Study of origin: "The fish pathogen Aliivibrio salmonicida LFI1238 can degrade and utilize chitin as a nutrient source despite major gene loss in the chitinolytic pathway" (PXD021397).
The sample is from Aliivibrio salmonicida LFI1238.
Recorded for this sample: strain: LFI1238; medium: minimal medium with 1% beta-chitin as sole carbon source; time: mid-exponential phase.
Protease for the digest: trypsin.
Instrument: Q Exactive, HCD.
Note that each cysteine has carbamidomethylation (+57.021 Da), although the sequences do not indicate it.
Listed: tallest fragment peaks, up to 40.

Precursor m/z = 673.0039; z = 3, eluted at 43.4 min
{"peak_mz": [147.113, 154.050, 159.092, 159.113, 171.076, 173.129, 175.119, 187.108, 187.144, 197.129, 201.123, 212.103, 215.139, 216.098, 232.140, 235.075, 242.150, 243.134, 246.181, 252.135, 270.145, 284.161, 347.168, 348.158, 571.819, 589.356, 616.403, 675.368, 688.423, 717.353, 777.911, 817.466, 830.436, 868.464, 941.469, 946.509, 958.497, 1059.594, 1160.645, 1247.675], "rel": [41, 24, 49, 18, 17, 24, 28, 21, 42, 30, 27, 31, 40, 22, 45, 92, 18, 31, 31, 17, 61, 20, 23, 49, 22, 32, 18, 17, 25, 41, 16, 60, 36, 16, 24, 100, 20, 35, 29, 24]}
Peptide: TNQSIESWLQLNQNDVK [fairly high]
Formula: C86H137N25O31
Calculated monoisotopic mass: 2015.9912 Da
Error: -0.7 ppm
Intensity explained: 20%
Protein match: Exported protein (VSAL_I2033, B6EHQ7)
Organism: Aliivibrio salmonicida
Order not fixed by the main ion series: T1-N2, Q3-L9, N12-D15
Fragment matches:
mz,ion
147.113,y1
246.181,y2
717.353,y6
830.436,y7
958.497,y8
216.098,b2
941.469,y8-NH3
159.092,immonium W